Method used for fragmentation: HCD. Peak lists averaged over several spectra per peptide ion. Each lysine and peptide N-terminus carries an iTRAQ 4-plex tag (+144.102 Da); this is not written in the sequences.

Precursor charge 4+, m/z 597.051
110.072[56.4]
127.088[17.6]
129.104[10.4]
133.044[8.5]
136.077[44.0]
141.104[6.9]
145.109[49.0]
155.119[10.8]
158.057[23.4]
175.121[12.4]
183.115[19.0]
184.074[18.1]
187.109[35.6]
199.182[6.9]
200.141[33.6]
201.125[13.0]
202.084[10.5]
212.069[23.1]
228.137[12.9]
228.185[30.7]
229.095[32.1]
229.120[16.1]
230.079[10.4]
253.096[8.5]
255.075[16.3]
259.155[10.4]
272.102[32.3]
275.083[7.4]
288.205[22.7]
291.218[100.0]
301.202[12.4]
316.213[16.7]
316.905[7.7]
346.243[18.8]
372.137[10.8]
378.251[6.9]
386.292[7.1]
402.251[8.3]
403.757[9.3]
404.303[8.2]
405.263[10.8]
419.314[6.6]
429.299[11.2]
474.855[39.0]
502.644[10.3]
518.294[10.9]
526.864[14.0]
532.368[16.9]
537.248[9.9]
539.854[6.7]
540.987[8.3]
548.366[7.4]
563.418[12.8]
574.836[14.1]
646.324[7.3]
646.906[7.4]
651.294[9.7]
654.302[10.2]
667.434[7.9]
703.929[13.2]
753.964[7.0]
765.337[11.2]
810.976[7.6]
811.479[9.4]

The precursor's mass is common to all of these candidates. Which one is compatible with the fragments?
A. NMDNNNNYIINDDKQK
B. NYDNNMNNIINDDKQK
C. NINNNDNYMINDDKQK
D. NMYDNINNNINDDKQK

The answer is NYDNNMNNIINDDKQK, option B. Matches among the b and y ions: 6 for A, 9 for B, 6 for C and 6 for D.

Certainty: confident
Fragment matches:
m/z 136.077: Y immonium
m/z 145.109: tag ion
m/z 259.155: b1
m/z 291.218: y1
m/z 346.243: y3^2
m/z 402.251: y2-17
m/z 403.757: y4^2
m/z 518.294: y6^2
m/z 537.248: b3
m/z 574.836: y7^2
m/z 651.294: b4
m/z 765.337: b5